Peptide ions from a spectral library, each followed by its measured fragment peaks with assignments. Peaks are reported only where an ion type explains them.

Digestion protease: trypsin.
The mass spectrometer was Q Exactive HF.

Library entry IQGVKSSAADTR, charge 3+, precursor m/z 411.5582
m/z 835.4197 I 0.079 <y8+>
m/z 707.3305 I 0.362 <y7+>
m/z 620.2983 I 0.192 <y6+>
m/z 533.2682 I 0.065 <y5+>
m/z 462.2274 I 0.112 <y4+>
m/z 276.1667 I 1.000 <y2+>
m/z 230.1145 I 0.054 <SAA internal>
m/z 175.1194 I 0.361 <y1+>
m/z 158.0921 I 0.099 <y1-NH3+>
Probability correct: 0.85
Alternative assignments: LQGVKSSAADTR	0.10

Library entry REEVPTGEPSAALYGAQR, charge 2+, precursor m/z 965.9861
m/z 1756.8391 I 0.100 <b17+>
m/z 1516.7876 I 0.176 <y15+>
m/z 1500.7242 I 0.183 <b14+>
m/z 1417.7098 I 0.636 <y14+>
m/z 1337.6777 I 0.189 <b13+>
m/z 1309.6666 I 0.137 <a13+>
m/z 1224.5762 I 0.219 <b12+>
m/z 1219.6156 I 0.112 <y12+>
m/z 1153.5569 I 0.089 <b11+>
m/z 1033.5398 I 1.000 <y10+>
m/z 957.4670 I 0.707 <prec-NH3++>
m/z 956.9769 I 0.105 <prec-H2O++>
m/z 898.4232 I 0.864 <b8+>
m/z 881.3942 I 0.132 <b8-NH3+>
m/z 870.4261 I 0.257 <b17-NH3++>
m/z 712.3604 I 0.098 <b6+>
m/z 594.2959 I 0.173 <y5+>
m/z 577.2739 I 0.233 <b11++>
m/z 514.2598 I 0.472 <b4+>
m/z 497.2378 I 0.242 <b4-NH3+>
m/z 486.2682 I 0.205 <a4+>
m/z 431.2349 I 0.111 <y4+>
m/z 415.1923 I 0.919 <b3+>
m/z 414.2114 I 0.140 <y4-NH3+>
m/z 398.1659 I 0.542 <b3-NH3+>
m/z 397.1827 I 0.089 <b3-H2O+>
m/z 387.1994 I 0.182 <a3+>
m/z 385.1721 I 0.127 <PTGE internal>
m/z 374.2142 I 0.089 <y3+>
m/z 357.1865 I 0.106 <y3-NH3+>
m/z 303.1781 I 0.094 <y2+>
m/z 286.1512 I 0.382 <b2+>
m/z 269.1242 I 0.267 <b2-NH3+>
m/z 259.0914 I 0.090 <EE internal>
m/z 227.1016 I 0.088 <EP internal>
m/z 199.1076 I 0.110 <PT internal>
m/z 187.0718 I 0.101 <GE internal>
m/z 175.1186 I 0.884 <y1+>
m/z 158.0922 I 0.138 <y1-NH3+>
m/z 157.1079 I 0.282 <y1-H2O+>
m/z 136.0761 I 0.205 <immonium Y>
Probability correct: 0.99

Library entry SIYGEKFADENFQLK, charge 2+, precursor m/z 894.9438
m/z 1368.6707 I 0.064 <y11+>
m/z 1254.5759 I 0.087 <b11+>
m/z 1111.5327 I 0.190 <y9+>
m/z 964.4688 I 0.176 <y8+>
m/z 825.4079 I 0.117 <b7+>
m/z 778.4107 I 0.078 <y6+>
m/z 649.3715 I 0.084 <y5+>
m/z 535.3257 I 0.086 <y4+>
m/z 390.1791 I 0.054 <NFQ internal>
m/z 388.2547 I 0.107 <y3+>
m/z 371.2312 I 0.150 <y3-NH3+>
m/z 370.2452 I 0.152 <y3-H2O+>
m/z 350.1347 I 0.164 <YGE internal>
m/z 315.1655 I 0.068 <GEK internal>
m/z 276.1332 I 0.070 <FQ internal>
m/z 260.1981 I 0.239 <y2+>
m/z 221.0922 I 0.206 <YG internal>
m/z 201.1234 I 0.396 <b2+>
m/z 173.1286 I 1.000 <a2+>
m/z 147.1129 I 0.338 <y1+>
m/z 136.0757 I 0.793 <immonium Y>
m/z 130.0867 I 0.191 <y1-NH3+>
m/z 129.1024 I 0.962 <y1-H2O+>
m/z 120.0812 I 0.557 <immonium F>
Probability correct: 0.99

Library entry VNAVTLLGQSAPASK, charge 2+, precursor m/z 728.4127
m/z 1072.6084 I 0.180 <y11+>
m/z 858.4655 I 0.185 <y9+>
m/z 745.3872 I 0.221 <y8+>
m/z 402.2333 I 1.000 <y4+>
m/z 285.1546 I 0.832 <b3+>
m/z 234.1446 I 0.188 <y2+>
m/z 214.1177 I 0.755 <b2+>
m/z 147.1132 I 0.247 <y1+>
m/z 129.1026 I 0.516 <y1-H2O+>
Probability correct: 0.99

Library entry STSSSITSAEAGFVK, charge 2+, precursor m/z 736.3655
m/z 1196.6178 I 0.171 <y12+>
m/z 1109.5764 I 0.164 <y11+>
m/z 1022.5568 I 0.151 <y10+>
m/z 909.4686 I 0.911 <y9+>
m/z 808.4189 I 0.433 <y8+>
m/z 721.3834 I 0.211 <y7+>
m/z 650.3520 I 0.232 <y6+>
m/z 521.3065 I 0.473 <y5+>
m/z 450.2716 I 0.314 <y4+>
m/z 432.1716 I 0.120 <b5-H2O+>
m/z 393.2504 I 0.192 <y3+>
m/z 345.1408 I 0.208 <b4-H2O+>
m/z 276.1338 I 0.113 <AGF internal>
m/z 258.1091 I 0.712 <b3-H2O+>
m/z 246.1815 I 0.161 <y2+>
m/z 201.1227 I 0.182 <SI internal>
m/z 201.0857 I 0.194 <AE internal>
m/z 189.0868 I 0.567 <b2+>
m/z 173.1288 I 0.267 <SI-CO internal>
m/z 173.0924 I 0.205 <AE-CO internal>
m/z 171.0760 I 0.684 <b2-H2O+>
m/z 161.0919 I 0.435 <a2+>
m/z 159.0767 I 0.123 <SA internal>
m/z 147.1131 I 0.410 <y1+>
m/z 130.0866 I 0.201 <y1-NH3+>
m/z 129.1023 I 1.000 <y1-H2O+>
m/z 129.0659 I 0.127 <AG internal>
m/z 120.0811 I 0.336 <immonium F>
Probability correct: 0.99